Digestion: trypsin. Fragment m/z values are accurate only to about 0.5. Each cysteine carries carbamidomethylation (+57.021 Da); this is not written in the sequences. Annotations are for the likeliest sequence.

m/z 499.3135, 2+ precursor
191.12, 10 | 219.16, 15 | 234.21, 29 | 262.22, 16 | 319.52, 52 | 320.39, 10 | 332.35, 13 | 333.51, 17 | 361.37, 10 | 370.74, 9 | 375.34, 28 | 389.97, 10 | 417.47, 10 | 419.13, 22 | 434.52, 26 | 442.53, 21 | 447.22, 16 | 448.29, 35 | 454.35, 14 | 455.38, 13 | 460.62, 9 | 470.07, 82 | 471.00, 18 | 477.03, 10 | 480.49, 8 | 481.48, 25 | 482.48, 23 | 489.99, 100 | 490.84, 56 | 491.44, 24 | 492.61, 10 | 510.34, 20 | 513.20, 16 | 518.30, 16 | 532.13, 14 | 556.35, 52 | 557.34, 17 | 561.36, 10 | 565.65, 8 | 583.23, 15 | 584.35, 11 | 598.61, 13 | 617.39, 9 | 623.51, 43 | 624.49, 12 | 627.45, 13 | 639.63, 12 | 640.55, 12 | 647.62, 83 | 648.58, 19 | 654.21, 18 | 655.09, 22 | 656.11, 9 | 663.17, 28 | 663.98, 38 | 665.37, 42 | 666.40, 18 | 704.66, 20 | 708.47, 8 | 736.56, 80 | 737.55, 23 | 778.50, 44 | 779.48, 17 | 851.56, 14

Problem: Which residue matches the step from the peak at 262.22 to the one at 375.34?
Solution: Delta = 113.12; match: leucine or isoleucine (L/I) (residue mass 113.08).

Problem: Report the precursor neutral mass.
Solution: (m/z − 1.00728) × 2 = 996.612 Da.

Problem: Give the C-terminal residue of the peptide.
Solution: Lysine [K].

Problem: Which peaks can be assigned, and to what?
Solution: 510.34 y4; 623.51 y5; 736.56 y6; 442.53 y7 2+; 262.22 b2; 375.34 b3; 851.56 b7; 234.21 a2; 489.99 precursor-H2O 2+; 624.49 y5 isotope; 737.55 y6 isotope

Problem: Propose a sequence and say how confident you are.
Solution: NFLLHLLK [high]

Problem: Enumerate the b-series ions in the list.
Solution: b2, b3 and b7.

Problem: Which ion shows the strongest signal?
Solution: Peak at m/z 489.99, assigned precursor-H2O 2+: the whole peptide after loss of water.

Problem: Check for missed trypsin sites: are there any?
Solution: None were missed.

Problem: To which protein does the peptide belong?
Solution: EF-hand domain-containing protein (A0A8W8KBP2), residues 173 to 180; number of other genes with the same peptide: 3.